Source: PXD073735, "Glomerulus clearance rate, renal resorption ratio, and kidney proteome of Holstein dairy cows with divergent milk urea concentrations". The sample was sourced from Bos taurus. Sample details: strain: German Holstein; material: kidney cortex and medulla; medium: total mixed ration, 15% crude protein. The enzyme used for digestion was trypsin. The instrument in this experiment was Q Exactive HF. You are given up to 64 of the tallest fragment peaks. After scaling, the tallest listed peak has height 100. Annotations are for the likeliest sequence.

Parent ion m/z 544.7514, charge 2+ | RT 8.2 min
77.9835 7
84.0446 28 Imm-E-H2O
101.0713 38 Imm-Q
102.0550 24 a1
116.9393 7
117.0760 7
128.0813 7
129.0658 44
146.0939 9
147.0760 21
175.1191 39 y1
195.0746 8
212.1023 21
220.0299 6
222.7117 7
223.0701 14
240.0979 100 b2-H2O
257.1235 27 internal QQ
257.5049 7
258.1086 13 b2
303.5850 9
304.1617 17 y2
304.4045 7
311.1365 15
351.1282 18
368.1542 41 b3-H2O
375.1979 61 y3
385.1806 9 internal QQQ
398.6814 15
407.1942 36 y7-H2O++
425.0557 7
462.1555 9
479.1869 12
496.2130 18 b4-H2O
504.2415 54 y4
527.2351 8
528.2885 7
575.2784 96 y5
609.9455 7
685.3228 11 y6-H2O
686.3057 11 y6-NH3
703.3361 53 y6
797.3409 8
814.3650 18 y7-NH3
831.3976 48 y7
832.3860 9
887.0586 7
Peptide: EQQQAEAER
Certainty: secure, 99%
Modified residues: none; Precursor mass error: -1.1 ppm; Matched intensity: 71%; Protein's organism: Bos taurus; Order taken from the database: E1-Q2